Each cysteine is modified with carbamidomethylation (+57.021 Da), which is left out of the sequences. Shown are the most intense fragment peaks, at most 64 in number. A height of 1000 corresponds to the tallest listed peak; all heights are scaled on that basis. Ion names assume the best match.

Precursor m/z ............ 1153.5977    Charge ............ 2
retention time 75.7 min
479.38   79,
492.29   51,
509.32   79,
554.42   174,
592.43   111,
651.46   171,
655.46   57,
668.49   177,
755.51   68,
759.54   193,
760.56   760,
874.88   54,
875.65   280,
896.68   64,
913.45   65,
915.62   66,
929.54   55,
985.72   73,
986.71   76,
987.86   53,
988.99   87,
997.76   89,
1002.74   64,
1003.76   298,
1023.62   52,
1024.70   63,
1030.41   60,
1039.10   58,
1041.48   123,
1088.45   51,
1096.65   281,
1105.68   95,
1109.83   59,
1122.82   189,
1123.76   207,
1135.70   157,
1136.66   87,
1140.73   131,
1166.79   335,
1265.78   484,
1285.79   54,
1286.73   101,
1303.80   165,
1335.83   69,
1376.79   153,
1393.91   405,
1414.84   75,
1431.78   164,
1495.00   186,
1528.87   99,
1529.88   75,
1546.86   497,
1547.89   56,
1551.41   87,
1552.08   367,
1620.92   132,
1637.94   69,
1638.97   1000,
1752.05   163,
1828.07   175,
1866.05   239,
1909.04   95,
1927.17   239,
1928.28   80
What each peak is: y4 = 479.38, y5 = 592.43, y7 = 760.56, y8 = 875.65, y9 = 1003.76, y10 = 1166.79, y11 = 1265.78, y12 = 1393.91, y13 = 1495.00, y14 = 1552.08, y15 = 1638.97, y16 = 1752.05, y17 = 1866.05, y18^2 = 997.76, y20^2 = 1096.65, b6 = 668.49, b7 = 755.51, b9 = 913.45, b11 = 1140.73, b12 = 1303.80, b13 = 1431.78, b14 = 1546.86, b17 = 1828.07, b18 = 1927.17, y9-H2O = 985.72, y9-NH3 = 986.71, y12-NH3 = 1376.79, y15-H2O = 1620.92, b6-NH3 = 651.46, b9-NH3 = 896.68, b10-H2O = 1023.62, b10-NH3 = 1024.70, b11-H2O = 1122.82, b11-NH3 = 1123.76, b12-H2O = 1285.79, b12-NH3 = 1286.73, b13-NH3 = 1414.84, b14-H2O = 1528.87, b18-H2O = 1909.04, y9-NH3 13C = 987.86, b14 13C = 1547.89, b18 13C = 1928.28
Call: NPTQNISGTQVYQDPAIVQPK(+8)
Conf.: 99%
Molecular formula: C94[13C]6H160N26[15N]2O34; Monoisotopic mass: 2305.1794 Da; Matched intensity: 82%; Backbone bonds with an ion: 16 of 20; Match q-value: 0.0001; Order not fixed by the main ion series: P2-T3, P15-A16, Q19-K21

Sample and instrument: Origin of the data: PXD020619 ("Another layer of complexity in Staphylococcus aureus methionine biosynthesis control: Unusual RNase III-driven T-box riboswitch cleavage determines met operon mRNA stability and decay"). The origin of the sample is Staphylococcus aureus subsp. aureus str. Newman. The sample was digested using trypsin. Peptide fragmentation: CID. Fragment tolerance: 0.5 m/z.